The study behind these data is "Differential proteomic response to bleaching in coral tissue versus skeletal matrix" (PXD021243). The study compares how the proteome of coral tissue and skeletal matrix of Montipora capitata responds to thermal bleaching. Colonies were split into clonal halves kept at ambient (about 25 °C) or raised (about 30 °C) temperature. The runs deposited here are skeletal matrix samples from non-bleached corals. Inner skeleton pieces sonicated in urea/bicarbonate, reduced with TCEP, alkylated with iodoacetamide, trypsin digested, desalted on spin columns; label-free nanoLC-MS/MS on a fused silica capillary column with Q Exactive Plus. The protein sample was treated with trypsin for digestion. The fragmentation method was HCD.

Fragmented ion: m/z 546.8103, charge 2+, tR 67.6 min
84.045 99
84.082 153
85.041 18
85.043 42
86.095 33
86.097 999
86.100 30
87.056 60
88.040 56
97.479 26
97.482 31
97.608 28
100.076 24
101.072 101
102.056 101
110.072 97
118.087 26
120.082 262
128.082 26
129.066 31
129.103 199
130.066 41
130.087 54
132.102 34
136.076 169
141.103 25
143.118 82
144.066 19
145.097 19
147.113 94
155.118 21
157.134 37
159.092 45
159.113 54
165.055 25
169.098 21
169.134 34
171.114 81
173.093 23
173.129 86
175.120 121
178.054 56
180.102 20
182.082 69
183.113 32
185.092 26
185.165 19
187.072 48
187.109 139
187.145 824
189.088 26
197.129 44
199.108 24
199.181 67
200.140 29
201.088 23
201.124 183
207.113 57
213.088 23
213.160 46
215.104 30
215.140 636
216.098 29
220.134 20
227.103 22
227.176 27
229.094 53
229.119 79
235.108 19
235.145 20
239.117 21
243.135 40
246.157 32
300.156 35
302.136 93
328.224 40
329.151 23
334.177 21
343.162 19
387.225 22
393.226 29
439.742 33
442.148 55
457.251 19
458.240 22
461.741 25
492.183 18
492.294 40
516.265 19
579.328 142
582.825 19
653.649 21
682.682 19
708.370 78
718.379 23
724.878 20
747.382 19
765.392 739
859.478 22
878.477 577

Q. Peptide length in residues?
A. Residues: 10.

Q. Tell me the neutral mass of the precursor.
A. Result 1091.606 Da; calc: (m/z − 1.00728) × 2.

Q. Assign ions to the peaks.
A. y1 +R (175.12) | y2 +A (246.16) | y3 +F (393.23) | y4 +V (492.29) | y5 +S (579.33) | y6 +E (708.37) | y7 +G (765.39) | y8 +I (878.48) | y8(2+) (439.74) | b2 +TL (215.14) | b3 +I (328.22) | y7-H2O (747.38) | b2-H2O (197.13) | a2 (187.15) | int IG-CO (143.12) | int SV-CO (159.11) | int SV-H2O (169.10) | int IG (171.11) | int GE (187.07) | int SV (187.11) | int LI-CO (199.18) | int LI (227.18) | int IGE (300.16) | int SVF (334.18) | imm E-H2O (84.05) | imm L/I (86.10) | imm E (102.06) | imm F (120.08)

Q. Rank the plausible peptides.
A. TLIGESVFAR (prob. 0.99)

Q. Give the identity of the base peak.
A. m/z 86.097 represents imm L/I, namely the immonium ion of leucine or isoleucine.

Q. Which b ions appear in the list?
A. b2 and b3.